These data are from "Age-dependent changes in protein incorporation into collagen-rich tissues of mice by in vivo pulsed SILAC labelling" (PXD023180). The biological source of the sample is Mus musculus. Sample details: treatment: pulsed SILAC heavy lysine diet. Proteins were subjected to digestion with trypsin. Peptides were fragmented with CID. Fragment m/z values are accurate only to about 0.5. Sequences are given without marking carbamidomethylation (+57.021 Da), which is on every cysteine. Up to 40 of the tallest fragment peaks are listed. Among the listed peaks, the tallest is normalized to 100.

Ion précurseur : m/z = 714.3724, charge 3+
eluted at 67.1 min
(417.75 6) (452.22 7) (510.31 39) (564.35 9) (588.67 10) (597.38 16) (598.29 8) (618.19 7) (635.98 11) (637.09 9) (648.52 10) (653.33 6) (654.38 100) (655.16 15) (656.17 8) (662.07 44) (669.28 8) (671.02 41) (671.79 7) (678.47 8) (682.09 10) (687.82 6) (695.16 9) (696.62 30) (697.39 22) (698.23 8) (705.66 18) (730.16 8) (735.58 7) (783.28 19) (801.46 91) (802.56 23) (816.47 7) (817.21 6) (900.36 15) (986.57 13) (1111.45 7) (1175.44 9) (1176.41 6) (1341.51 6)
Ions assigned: 510.31 y4; 597.38 y5; 598.29 y5 iso1; 654.38 y6; 662.07 b13-H2O++; 671.02 b13++; 735.58 b14-H2O++; 801.46 y7; 802.56 y7 iso1; 816.47 b16++
Potential peptides:
* AVIGDHGDEIFSVFGSPFLK(+6.02) | 90%
PTMs: a heavy SILAC label on K20 | Monoisotopic mass: 2140.0936 Da | Precursor mass error: +0.8 ppm | Intensity explained: 55% | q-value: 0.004 | From protein: Carboxylesterase 1D (Ces1d, Q8VCT4) | Taxon: Mus musculus | Order not shown by the fragments: A1-V13, P17-K20